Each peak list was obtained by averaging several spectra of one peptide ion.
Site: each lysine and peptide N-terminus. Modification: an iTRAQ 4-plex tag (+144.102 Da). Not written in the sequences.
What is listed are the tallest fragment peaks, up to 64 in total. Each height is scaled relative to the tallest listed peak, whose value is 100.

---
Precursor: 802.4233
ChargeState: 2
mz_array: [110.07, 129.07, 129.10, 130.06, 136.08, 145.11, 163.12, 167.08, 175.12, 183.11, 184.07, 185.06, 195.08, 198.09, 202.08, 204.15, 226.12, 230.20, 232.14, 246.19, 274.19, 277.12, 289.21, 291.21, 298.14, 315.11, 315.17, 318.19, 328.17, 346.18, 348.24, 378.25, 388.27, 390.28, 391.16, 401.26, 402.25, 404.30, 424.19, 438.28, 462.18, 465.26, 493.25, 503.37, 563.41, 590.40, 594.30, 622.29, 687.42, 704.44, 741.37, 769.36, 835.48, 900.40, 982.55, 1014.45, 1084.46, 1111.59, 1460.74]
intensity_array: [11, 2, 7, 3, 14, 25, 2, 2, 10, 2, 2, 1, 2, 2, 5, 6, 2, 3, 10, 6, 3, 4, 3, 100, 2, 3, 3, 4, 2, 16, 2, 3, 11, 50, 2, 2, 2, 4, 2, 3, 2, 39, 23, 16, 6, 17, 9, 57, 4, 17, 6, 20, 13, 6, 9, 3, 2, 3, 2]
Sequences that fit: {"SNFEFMNSLVK": "99%"}
Modified residues: only the fixed ones; Chemical formula: C67[13C]6H114N16[15N]2O20S; Monoisotopic mass: 1602.8319 Da; Matched intensity: 81%; Cleavages seen: 10 of 10
Fragment annotation: y1 291.21, b4 622.29, y2 390.28, a3 465.26, cleaved tag 145.11, b3 493.25, b5 769.36, y4 590.40, y5 704.44, y3 503.37, b2 346.18, y6 835.48, b1 232.14, y7 982.55, a4 594.30, a1 204.15, a5 741.37, b6 900.40, internal NS 202.08, y5-NH3 687.42, a2 318.19, internal FE 277.12, internal NSL 315.17, y1-NH3 274.19, b7 1014.45, y8 1111.59, internal NFE 391.16, internal FEF 424.19, internal NS-H2O 184.07, b2-H2O 328.17, b8-NH3 1084.46

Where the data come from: Sample from Plasmodium falciparum. The fragmentation method was HCD.